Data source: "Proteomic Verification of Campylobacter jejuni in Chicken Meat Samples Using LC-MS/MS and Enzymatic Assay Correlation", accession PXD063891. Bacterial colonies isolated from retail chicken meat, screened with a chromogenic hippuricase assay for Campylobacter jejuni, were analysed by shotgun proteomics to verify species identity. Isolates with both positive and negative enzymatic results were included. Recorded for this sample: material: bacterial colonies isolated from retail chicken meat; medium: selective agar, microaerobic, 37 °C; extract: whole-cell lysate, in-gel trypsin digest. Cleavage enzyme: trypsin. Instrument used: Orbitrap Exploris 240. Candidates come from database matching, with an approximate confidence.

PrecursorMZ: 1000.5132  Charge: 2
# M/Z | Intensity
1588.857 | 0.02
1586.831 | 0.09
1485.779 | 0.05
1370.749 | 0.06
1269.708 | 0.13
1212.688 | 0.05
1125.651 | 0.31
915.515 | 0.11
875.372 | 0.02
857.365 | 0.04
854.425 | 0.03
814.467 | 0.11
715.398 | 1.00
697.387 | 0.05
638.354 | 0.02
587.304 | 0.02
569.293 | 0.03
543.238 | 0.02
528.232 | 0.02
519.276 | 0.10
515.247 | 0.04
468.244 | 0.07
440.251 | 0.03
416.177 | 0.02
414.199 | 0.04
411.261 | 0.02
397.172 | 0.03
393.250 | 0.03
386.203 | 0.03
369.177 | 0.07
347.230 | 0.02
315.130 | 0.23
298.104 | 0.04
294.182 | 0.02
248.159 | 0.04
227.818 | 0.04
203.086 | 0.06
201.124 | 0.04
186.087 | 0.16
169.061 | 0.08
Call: GQEVTDTGSPITVPVGDVTK - 99%
Modified residues: none; Molecular formula: C85H142N22O33; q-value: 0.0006
Matched peaks:
169.061: b2-NH3
186.087: b2
201.124: VT internal
248.159: y2
298.104: b3-NH3
315.130: b3
347.230: y3
369.177: PVGD internal
386.203: a4
397.172: b4-NH3
411.261: PITV internal
414.199: b4
468.244: PVGDV internal
515.247: b5
519.276: y5
569.293: PVGDVT internal
697.387: y7-H2O
715.398: y7
814.467: y8
857.365: b9-H2O
875.372: b9
915.515: y9
1125.651: y11
1212.688: y12
1269.708: y13
1370.749: y14
1485.779: y15
1586.831: y16